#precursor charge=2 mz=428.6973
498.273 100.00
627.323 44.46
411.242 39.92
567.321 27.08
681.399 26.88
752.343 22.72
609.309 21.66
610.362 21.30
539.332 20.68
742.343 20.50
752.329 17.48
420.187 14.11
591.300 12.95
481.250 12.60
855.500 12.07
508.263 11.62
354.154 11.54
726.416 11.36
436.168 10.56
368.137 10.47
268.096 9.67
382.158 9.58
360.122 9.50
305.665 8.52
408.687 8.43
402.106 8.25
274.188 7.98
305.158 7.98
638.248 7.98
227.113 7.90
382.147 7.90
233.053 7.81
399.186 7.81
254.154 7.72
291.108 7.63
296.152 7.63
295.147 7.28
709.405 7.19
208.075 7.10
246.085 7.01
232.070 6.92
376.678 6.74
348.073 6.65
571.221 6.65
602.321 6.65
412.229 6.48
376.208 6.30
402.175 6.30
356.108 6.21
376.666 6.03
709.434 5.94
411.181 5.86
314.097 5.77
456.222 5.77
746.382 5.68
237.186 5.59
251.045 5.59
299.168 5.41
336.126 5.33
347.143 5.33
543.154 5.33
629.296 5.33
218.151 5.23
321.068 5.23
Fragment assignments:
m/z 274.188: y2
m/z 305.158: y5-H2O++
m/z 411.242: y3
m/z 420.187: parent-NH3++
m/z 481.250: y4-NH3
m/z 498.273: y4
m/z 609.309: y5-H2O
m/z 627.323: y5
m/z 742.343: y6
Potential peptides:
1. NDESHVR (secure)
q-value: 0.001; Protein: Peptidyl-prolyl cis-trans isomerase (CCNA_01655, A0A0H3C7Y1)

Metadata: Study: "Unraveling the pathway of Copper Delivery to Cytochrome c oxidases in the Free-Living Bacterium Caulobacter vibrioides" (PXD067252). Sample source (organism): Caulobacter vibrioides NA1000. Experimental condition: strain: NA1000; material: whole cells. The protease used was trypsin. Spectra from timsTOF Pro.